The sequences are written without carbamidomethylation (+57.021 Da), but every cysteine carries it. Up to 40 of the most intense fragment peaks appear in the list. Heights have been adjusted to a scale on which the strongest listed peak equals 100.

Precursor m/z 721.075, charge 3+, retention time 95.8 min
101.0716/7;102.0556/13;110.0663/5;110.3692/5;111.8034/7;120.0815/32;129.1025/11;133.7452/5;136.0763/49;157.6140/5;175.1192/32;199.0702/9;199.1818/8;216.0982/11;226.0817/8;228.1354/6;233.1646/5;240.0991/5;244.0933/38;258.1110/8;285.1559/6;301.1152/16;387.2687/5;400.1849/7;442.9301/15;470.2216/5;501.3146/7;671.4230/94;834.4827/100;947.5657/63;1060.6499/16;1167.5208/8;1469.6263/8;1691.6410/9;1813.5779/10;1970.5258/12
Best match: NEGVFLEQALILYGLNVLR
Reliability: 99%
Competing matches: none in contention
Modified residues: none
Chemical formula: C100H161N25O28
Share of listed intensity explained: 81%
Bond coverage: 10 of 18
Protein: Serine--tRNA ligase (serS, A0A0B7GRK3)
Position in protein: 170-188
What each peak is: immonium Q = 101.0716, immonium E = 102.0556, immonium F = 120.0815, immonium Y = 136.0763, y1 = 175.1192, a2 = 216.0982, b2-H2O = 226.0817, internal LN = 228.1354, internal EQ-H2O = 240.0991, b2 = 244.0933, internal EQ = 258.1110, internal GLN = 285.1559, b3 = 301.1152, y3 = 387.2687, b4 = 400.1849, y4 = 501.3146, y6 = 671.4230, y7 = 834.4827, y8 = 947.5657, y9 = 1060.6499

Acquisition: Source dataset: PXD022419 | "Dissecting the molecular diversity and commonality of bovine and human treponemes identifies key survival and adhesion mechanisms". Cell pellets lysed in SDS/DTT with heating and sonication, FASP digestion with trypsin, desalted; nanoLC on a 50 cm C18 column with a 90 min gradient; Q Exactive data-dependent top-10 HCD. Experimental condition: material: cell pellet. Enzyme used for proteolysis: trypsin. The spectra were recorded on Q Exactive.